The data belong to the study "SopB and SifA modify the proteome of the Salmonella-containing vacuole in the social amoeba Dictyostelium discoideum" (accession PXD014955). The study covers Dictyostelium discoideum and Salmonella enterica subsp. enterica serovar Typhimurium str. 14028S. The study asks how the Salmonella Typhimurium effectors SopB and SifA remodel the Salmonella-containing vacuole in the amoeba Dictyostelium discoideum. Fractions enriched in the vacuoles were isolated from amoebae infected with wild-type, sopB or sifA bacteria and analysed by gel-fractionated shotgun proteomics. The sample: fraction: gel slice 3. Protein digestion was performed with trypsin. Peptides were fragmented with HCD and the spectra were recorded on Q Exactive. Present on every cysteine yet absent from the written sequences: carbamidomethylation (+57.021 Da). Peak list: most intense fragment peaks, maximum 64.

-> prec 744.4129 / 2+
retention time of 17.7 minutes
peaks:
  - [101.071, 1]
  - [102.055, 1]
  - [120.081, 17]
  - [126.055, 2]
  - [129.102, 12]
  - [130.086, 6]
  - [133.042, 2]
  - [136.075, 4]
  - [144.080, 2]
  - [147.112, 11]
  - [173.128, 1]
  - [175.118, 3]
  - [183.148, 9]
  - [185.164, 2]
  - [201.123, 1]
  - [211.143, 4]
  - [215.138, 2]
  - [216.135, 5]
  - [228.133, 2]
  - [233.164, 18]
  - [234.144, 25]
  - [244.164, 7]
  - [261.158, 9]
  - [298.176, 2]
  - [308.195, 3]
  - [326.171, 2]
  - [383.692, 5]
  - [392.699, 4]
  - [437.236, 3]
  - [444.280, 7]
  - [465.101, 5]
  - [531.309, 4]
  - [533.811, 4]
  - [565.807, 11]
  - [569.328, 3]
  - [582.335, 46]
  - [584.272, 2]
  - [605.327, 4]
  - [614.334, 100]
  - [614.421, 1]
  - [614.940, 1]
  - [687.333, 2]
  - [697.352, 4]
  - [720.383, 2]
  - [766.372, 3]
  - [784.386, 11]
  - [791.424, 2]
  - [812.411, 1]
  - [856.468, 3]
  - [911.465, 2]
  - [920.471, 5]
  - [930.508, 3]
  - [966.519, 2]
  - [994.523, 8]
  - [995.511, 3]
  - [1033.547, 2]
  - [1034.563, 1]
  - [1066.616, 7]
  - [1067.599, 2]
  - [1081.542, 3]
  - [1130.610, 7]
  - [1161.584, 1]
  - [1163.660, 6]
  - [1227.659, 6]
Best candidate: LFPPIEM[Oxidation]ISPISK
Confidence: 99%
Modified residues: oxidation on M7; Calculated monoisotopic mass: 1486.8105 Da; Precursor error: +0.5 ppm; Share of listed intensity explained: 77%; Cleavages seen: 9 of 12; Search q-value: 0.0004; Protein: Myosin heavy chain kinase A (mhkA, P42527); Location: 616-628; Neutral mass: 1486.811 Da
Fragment annotation: 102.055 [E immonium], 120.081 [F immonium], 129.102 [y1-H2O], 130.086 [y1-NH3], 147.112 [y1], 173.128 [int(IS-CO)], 183.148 [int(PI-CO)], 201.123 [int(IS)], 211.143 [int(PI)], 216.135 [y2-H2O], 233.164 [a2], 234.144 [y2], 261.158 [b2], 298.176 [int(ISP)], 308.195 [int(PPI)], 437.236 [int(PPIE)], 444.280 [y4], 531.309 [y5], 533.811 [y10-CH4SO^2], 565.807 [y10^2], 582.335 [y11-CH4SO^2], 584.272 [int(PPIEM[Oxidation])], 605.327 [y11-H2O^2], 614.334 [y11^2], 687.333 [int(PIEM[Oxidation]IS)], 697.352 [int(PPIEM[Oxidation]I)], 791.424 [y7], 856.468 [y8-CH4SO], 920.471 [y8], 1033.547 [y9], 1130.610 [y10], 1163.660 [y11-CH4SO], 1227.659 [y11]